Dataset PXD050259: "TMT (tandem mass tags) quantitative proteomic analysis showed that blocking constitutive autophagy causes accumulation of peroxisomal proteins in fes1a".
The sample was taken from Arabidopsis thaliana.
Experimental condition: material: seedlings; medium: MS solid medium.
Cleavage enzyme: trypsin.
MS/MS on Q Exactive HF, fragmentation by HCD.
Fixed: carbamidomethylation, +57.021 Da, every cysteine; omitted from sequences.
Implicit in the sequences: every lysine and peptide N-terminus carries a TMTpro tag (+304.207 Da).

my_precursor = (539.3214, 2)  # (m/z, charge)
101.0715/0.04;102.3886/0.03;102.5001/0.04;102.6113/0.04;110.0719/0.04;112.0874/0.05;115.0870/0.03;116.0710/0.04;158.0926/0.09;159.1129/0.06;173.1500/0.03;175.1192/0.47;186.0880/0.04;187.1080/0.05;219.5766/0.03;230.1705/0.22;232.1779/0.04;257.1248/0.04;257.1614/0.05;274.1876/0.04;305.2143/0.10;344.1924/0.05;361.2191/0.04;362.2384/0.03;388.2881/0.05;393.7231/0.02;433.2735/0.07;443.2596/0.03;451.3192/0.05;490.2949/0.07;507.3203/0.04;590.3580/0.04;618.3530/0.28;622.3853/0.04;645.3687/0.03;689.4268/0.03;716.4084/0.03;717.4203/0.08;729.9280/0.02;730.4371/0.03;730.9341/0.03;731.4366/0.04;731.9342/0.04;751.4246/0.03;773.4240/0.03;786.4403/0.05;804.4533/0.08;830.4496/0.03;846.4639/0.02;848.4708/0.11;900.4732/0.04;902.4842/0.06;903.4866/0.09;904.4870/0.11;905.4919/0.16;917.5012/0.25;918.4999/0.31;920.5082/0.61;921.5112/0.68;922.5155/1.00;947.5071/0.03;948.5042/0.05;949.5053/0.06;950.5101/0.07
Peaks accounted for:
175.1192  y1
274.1876  y2
361.2191  y3
645.3687  y6
716.4084  y7
362.2384  b1
433.2735  b2
490.2949  b3
618.3530  b4
717.4203  b5
804.4533  b6
158.0926  y1-NH3
257.1614  y2-NH3
344.1924  y3-NH3
443.2596  y4-NH3
786.4403  b6-H2O
590.3580  a4
689.4268  a5
257.1248  int(AGQ)
101.0715  immonium Q
112.0874  immonium R-NH3
305.2143  cleaved tag
Peptide call: GAGQVSVR
Match confidence: almost certain, 99%
Other candidates: none
PTMs: only the fixed ones
Calculated mass: 1076.6263 Da
Share of listed intensity explained: 27%
Bonds covered: 7 of 7
Precursor neutral mass: 1076.628 Da
Stretches of unproven order: none